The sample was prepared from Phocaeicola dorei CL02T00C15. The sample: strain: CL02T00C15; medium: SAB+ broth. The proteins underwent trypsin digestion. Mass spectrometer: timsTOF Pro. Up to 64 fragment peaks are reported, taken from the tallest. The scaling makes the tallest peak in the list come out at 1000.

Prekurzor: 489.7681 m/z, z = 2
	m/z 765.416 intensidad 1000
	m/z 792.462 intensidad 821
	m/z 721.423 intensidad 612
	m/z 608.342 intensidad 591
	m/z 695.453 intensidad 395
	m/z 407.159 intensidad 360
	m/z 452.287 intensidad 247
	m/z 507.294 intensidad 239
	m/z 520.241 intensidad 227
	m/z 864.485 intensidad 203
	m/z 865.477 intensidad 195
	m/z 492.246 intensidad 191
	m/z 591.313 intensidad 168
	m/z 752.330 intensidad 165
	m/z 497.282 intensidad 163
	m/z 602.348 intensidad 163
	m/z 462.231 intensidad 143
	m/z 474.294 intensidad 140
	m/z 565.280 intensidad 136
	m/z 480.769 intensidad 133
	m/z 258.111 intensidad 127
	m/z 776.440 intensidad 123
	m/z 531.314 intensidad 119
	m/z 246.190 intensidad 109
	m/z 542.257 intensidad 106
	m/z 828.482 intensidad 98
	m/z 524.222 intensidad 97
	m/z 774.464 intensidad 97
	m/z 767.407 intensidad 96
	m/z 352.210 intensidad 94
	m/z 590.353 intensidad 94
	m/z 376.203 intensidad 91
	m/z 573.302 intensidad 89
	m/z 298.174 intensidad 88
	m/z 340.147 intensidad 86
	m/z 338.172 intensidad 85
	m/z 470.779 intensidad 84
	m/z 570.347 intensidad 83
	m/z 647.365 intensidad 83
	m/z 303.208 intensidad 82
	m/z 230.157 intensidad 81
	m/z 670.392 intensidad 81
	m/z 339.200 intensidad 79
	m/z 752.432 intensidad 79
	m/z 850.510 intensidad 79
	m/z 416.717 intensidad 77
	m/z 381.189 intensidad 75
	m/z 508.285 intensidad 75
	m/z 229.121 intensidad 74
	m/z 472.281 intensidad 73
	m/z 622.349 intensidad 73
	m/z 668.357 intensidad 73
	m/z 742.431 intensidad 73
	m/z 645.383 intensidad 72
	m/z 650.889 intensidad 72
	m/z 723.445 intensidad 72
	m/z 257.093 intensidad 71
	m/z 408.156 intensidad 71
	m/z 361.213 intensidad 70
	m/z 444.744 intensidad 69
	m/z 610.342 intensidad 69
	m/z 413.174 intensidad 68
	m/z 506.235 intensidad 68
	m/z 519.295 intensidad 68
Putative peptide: GEALTNFVK (firm, 99%)
Theoretical neutral mass: 977.5182 Da; Share of listed intensity explained: 30%; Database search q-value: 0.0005; Neutral mass: 977.522 Da; Order taken from the database: G1-E2, N6-K9
Peak assignments:
  507.294 y4
  608.342 y5 +T
  721.423 y6 +L
  361.213 y6²⁺
  792.462 y7 +A
  258.111 b3 +GEA
  591.313 y5-NH3
  352.210 y6-H2O²⁺
  774.464 y7-H2O
  480.769 p-H2O²⁺
Looks chimeric with: IVYQDLVK/2 at m/z 489.29, with y4 474.294, y5 602.348, y6 765.416, y7 864.485